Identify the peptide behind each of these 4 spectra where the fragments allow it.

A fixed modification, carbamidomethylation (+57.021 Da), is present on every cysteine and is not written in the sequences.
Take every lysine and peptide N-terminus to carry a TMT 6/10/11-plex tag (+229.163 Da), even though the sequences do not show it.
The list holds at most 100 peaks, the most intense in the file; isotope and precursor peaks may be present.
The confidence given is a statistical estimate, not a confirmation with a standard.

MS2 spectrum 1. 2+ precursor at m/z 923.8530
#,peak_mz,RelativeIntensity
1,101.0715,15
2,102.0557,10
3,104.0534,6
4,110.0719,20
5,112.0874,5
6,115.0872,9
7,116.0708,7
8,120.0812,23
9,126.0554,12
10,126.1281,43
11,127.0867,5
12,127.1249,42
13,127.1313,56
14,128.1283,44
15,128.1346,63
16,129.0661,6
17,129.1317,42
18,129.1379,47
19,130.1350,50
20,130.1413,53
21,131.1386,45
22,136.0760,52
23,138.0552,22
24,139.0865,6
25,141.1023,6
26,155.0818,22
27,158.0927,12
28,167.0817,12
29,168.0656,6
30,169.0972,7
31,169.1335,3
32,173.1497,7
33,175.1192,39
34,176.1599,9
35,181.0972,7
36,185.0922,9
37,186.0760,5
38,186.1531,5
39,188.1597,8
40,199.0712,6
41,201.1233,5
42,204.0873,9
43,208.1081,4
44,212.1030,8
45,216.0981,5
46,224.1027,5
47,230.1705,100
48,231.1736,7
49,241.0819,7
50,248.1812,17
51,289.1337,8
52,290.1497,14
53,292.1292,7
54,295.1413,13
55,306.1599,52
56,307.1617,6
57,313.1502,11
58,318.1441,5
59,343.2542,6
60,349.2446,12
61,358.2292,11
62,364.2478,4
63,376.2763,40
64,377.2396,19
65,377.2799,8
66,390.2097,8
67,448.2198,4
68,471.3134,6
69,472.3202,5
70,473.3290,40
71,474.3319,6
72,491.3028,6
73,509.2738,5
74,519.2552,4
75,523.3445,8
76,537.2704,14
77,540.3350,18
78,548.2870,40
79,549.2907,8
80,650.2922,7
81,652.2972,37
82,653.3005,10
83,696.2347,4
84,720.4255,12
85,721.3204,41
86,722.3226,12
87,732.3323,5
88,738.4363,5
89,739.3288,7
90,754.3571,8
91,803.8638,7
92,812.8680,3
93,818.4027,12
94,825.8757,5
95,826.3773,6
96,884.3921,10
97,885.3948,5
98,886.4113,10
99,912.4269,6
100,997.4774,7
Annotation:
- y1, 175.1192
- y2, 306.1599
- y4, 548.2870
- b1, 377.2396
- b2, 537.2704
- b3, 652.2972
- y1-NH3, 158.0927
- y2-NH3, 289.1337
- y6-H3PO4, 732.3323
- b2-H2O, 519.2552
- b4-H3PO4, 721.3204
- a1, 349.2446
- a2, 509.2738
- imm. E, 102.0557
- imm. M, 104.0534
- imm. R-NH3, 112.0874
- imm. F, 120.0812
- cleaved tag, 230.1705
- reporter ion, 126.1281
- reporter ion, 127.1249
- reporter ion, 127.1313
- reporter ion, 128.1283
- reporter ion, 128.1346
- reporter ion, 129.1317
- reporter ion, 129.1379
- reporter ion, 130.1350
- reporter ion, 130.1413
- reporter ion, 131.1386
- cleaved tag+i, 231.1736
- y2+i, 307.1617
- y4+i, 549.2907
- b3+i, 653.3005
- b4-H3PO4+i, 722.3226
Sequence: FCDS(ph)PTS(ph)DLEMR, 45%; alternatively FCDSPT(ph)S(ph)DLEMR, 40%; alternatively FCDS(ph)PT(ph)SDLEMR, 10%
Same sequence; the site is what is uncertain.
Protein's organism: Homo sapiens

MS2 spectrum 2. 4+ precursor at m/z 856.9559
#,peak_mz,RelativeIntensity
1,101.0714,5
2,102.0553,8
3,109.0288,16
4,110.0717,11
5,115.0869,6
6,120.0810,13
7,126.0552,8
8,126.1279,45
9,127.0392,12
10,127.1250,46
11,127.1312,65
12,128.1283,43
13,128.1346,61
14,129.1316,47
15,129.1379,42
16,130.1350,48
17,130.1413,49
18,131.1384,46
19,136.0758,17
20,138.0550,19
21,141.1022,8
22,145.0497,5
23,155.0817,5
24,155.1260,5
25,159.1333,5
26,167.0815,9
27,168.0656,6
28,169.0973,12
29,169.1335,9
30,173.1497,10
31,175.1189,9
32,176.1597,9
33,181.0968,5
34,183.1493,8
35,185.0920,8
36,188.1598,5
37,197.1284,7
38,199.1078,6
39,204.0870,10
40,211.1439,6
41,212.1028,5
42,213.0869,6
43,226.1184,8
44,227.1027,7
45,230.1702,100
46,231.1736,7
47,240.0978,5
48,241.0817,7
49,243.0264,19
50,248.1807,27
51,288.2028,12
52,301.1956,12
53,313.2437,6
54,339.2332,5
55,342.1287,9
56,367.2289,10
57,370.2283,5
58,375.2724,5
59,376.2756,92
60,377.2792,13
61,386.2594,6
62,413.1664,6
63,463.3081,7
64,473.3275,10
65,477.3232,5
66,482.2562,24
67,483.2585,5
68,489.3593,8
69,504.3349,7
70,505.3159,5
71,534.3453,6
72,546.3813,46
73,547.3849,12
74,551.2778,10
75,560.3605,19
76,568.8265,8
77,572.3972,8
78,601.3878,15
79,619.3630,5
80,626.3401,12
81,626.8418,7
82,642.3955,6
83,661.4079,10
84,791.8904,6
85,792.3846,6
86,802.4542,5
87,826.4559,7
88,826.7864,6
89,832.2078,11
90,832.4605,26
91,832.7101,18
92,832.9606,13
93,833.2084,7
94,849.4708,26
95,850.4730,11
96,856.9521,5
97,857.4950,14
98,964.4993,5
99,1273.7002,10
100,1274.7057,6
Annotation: none made
Sequence: unassigned

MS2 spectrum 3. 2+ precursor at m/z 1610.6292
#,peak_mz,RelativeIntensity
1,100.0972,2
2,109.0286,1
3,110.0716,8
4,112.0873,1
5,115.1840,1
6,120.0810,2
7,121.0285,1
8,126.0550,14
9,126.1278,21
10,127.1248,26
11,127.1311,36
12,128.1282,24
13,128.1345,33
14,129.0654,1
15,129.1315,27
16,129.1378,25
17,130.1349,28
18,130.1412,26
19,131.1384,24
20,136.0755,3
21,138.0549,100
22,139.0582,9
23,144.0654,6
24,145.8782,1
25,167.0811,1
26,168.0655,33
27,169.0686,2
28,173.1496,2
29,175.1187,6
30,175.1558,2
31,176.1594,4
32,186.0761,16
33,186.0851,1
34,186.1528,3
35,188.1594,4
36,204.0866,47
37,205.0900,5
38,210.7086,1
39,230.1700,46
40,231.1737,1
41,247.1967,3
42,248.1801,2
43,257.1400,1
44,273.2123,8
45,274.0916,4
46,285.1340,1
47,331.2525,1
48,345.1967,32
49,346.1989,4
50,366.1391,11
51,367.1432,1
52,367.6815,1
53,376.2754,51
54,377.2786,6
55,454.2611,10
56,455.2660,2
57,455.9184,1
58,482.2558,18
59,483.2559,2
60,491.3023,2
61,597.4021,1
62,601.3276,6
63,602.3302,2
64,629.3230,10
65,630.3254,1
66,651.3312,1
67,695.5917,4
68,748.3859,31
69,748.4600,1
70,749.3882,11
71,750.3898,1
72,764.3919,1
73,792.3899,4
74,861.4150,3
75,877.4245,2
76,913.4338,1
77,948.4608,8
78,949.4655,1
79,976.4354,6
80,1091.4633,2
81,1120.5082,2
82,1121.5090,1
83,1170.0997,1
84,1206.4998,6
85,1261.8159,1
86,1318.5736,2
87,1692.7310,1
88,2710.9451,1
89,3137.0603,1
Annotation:
- y1, 376.2754
- y2, 491.3023
- y3, 651.3312
- y4, 748.3859
- y5, 877.4245
- y6, 948.4608
- y8, 1120.5082
- b1, 345.1967
- b2, 482.2558
- b3, 629.3230
- b4, 792.3899
- y10-H3PO4, 1318.5736
- b5-H3PO4, 861.4150
- b6-H3PO4, 976.4354
- b7-H3PO4, 1091.4633
- b8-H3PO4, 1206.4998
- b21-H2O, 2710.9451
- a2, 454.2611
- a3, 601.3276
- a4, 764.3919
- imm. H, 110.0716
- imm. F, 120.0810
- imm. Y, 136.0755
- cleaved tag, 230.1700
- reporter ion, 126.1278
- reporter ion, 127.1248
- reporter ion, 127.1311
- reporter ion, 128.1282
- reporter ion, 128.1345
- reporter ion, 129.1315
- reporter ion, 129.1378
- reporter ion, 130.1349
- reporter ion, 130.1412
- reporter ion, 131.1384
- cleaved tag+i, 231.1737
- b1+i, 346.1989
- y1+i, 377.2786
- a2+i, 455.2660
- b2+i, 483.2559
- a3+i, 602.3302
- b3+i, 630.3254
- y4+i, 749.3882
- y4+2i, 750.3898
- y6+i, 949.4655
- y8+i, 1121.5090
Sequence: DHFYS(ph)DDDAIEADS(ph)EGDAEPCDK picked at isotope +1, 99%
Monoisotopic mass: 3218.2354 Da | Bond coverage: 11 of 22 | Protein's organism: Homo sapiens | Order not fixed by the main ion series: S5-E15, G16-D17

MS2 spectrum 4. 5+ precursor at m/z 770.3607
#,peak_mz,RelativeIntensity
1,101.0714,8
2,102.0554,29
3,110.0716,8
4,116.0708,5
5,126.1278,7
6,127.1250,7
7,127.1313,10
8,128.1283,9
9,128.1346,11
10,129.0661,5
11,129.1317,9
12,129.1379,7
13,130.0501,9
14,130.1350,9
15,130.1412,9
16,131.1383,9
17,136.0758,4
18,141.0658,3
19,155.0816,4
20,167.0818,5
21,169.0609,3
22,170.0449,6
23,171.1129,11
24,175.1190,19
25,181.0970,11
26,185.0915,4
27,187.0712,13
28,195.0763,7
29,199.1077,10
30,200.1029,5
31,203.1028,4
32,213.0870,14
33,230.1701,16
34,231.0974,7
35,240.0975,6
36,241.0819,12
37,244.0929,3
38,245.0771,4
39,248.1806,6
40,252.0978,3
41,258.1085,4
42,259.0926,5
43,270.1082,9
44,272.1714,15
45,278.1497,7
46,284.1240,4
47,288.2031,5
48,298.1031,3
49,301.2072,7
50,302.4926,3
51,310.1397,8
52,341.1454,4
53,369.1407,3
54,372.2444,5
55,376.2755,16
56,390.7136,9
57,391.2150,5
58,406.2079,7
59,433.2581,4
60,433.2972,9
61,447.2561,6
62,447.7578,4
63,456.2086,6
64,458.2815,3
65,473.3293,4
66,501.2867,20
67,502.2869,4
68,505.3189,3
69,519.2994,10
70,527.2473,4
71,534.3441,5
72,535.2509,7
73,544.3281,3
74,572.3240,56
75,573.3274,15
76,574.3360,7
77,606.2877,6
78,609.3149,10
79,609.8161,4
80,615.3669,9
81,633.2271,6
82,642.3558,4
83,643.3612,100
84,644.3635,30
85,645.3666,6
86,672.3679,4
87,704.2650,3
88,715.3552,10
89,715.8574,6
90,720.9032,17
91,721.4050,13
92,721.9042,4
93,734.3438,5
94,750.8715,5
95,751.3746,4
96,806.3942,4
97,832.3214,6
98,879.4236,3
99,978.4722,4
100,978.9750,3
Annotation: none made
Sequence: unidentified

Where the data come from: Biological source: Homo sapiens. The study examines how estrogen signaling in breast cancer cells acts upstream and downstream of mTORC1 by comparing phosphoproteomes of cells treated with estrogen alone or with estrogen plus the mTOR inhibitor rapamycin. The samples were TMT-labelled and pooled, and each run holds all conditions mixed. Recorded on Q Exactive.